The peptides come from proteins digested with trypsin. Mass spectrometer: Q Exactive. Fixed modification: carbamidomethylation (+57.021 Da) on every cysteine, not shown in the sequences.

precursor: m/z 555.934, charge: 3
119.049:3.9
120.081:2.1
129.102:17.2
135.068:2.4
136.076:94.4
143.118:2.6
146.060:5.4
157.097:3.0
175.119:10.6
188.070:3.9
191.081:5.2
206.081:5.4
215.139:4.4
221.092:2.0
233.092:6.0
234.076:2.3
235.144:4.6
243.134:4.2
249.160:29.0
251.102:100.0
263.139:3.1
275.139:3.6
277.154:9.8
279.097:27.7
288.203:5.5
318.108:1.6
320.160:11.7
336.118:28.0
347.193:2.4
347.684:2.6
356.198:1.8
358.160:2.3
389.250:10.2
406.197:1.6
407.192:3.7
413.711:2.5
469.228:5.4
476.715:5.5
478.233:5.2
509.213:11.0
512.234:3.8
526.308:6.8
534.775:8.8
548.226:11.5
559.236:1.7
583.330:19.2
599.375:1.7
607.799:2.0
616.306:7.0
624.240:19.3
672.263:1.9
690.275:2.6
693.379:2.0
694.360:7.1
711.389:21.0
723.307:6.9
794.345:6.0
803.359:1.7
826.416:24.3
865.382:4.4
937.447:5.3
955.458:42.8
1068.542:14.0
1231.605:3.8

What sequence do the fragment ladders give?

Precursor m/z = 555.934, charge = 3+, neutral mass = 1664.780 Da.

y series (read from the C-terminus; start 19.018, water plus a proton):
y1 175.119: +156.101 = R
y2 288.203: +113.084 = L/I
y3 389.250: +101.047 = T
y4 526.308: +137.058 = H
y5 583.330: +57.022 = G
y6 711.389: +128.059 = Q
y7 826.416: +115.027 = D
y8 955.458: +129.042 = E
y9 1068.542: +113.084 = L/I
y10 1231.605: +163.063 = Y
Remainder from the last y ion to MH+: 434.18 = residues left unassigned

b series | from N-terminus | start H+ (1.007):
b2 279.097: +278.090 = a mass that would fit D + Y, or F + M, or M + M(+15.99)
b3 336.118: +57.021 = G

Across the two ladders, b 336.118 to the complement of y 1231.605: 99.07 = V

Combined: <gap 278.090>GVYLEDQGHTLR. These steps give only the mass of each gap. Leu and Ile weigh the same, so both are written L.

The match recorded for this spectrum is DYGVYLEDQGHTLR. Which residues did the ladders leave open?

The gap of 278.090 is DY, calculated 278.090.
The whole peptide comes to 1664.779 Da, against 1664.780 measured.

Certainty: 99%
Fragment ions: 129.10: GV-CO internal, 136.08: immonium Y, 157.10: GV internal, 175.12: y1, 215.14: TL internal, 221.09: YG internal, 235.14: VY-CO internal, 243.13: LE internal, 249.16: YL-CO internal, 251.10: a2, 263.14: VY internal, 277.15: YL internal, 279.10: b2, 288.20: y2, 318.11: b3-H2O, 320.16: YGV internal, 336.12: b3, 347.19: y6-H2O(2+), 347.68: y6-NH3(2+), 356.20: y6(2+), 358.16: LED internal, 389.25: y3, 406.20: YLE internal, 413.71: y7(2+), 469.23: y8-H2O(2+), 478.23: y8(2+), 526.31: y4, 534.78: y9(2+), 583.33: y5, 607.80: y10-NH3(2+), 616.31: y10(2+), 693.38: y6-H2O, 711.39: y6, 826.42: y7, 937.45: y8-H2O, 955.46: y8, 1068.54: y9, 1231.61: y10